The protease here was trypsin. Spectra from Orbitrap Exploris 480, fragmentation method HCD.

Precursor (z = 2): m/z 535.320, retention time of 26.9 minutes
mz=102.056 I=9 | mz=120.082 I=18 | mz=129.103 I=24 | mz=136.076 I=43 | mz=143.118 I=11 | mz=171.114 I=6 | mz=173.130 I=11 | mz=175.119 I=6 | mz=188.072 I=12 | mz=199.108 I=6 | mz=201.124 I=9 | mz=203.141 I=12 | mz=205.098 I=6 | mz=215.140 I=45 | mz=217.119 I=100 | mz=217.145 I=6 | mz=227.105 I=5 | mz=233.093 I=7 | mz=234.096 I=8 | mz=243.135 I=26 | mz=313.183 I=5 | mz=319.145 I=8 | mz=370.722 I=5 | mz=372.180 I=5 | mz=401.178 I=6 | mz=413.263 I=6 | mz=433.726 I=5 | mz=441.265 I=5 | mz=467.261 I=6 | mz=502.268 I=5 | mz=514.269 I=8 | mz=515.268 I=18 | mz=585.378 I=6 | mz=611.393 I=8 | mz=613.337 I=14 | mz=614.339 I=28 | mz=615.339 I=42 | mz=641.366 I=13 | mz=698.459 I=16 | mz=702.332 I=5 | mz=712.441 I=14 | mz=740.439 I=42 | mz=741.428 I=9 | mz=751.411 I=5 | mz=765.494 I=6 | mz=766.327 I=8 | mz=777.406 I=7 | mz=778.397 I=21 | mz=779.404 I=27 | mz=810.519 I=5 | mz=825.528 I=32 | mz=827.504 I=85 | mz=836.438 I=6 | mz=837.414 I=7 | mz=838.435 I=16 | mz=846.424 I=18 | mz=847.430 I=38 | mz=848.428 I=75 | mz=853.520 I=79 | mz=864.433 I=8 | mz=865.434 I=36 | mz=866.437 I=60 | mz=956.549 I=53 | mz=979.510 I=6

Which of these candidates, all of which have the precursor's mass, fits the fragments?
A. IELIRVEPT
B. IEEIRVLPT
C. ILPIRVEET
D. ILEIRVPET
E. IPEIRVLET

B, that is, IEEIRVLPT. The counts of b and y ions that match are 5 for A, 11 for B, 1 for C, 1 for D and 1 for E.

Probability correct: 99%
What each peak is: y2 at 217.119 | y5 at 585.378 | y6 at 698.459 | y7 at 827.504 | y8 at 956.549 | b2 at 243.135 | b3 at 372.180 | b5 at 641.366 | b6 at 740.439 | b6^2 at 370.722 | b7 at 853.520 | y1-H2O at 102.056 | y2-H2O at 199.108 | a2 at 215.140 | a6 at 712.441 | a7 at 825.528